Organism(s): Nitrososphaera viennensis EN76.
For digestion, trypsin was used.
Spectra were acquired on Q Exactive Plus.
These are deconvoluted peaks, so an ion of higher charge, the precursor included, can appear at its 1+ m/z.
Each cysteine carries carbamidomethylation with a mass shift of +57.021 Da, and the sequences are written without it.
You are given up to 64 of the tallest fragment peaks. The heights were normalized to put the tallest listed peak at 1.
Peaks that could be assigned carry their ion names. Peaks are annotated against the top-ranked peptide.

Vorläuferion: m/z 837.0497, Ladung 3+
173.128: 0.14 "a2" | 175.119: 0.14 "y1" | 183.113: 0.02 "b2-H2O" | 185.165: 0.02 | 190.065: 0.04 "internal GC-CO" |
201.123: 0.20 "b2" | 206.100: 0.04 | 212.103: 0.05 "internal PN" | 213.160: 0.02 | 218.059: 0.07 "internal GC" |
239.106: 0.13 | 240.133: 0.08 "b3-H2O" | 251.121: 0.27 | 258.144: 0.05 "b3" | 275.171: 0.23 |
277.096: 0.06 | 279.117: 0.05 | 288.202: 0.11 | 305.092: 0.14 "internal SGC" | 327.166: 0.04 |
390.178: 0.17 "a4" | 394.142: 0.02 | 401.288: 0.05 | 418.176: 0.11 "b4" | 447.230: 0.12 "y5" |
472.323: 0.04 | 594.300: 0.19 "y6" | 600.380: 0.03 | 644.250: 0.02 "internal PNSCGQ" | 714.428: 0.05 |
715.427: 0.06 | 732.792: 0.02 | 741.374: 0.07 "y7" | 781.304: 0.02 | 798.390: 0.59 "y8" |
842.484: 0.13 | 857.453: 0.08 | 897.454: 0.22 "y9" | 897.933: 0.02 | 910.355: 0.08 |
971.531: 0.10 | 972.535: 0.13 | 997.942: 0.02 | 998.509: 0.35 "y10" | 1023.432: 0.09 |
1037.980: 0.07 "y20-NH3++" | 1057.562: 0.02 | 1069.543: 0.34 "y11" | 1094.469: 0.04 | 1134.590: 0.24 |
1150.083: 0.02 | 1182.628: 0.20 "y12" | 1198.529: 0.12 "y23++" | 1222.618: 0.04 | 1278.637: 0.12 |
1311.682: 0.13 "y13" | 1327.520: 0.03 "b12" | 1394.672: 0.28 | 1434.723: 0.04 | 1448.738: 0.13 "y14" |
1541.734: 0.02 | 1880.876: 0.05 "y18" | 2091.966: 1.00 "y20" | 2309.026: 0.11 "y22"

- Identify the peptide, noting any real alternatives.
  ISGCPNSCGQHEIATVGFFGGASR
Assignment confidence: 99%
Could also be: none found

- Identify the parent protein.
  Putative ferredoxin-dependent sulfite reductase (sir, A0A060HMR1), residues 481 to 504.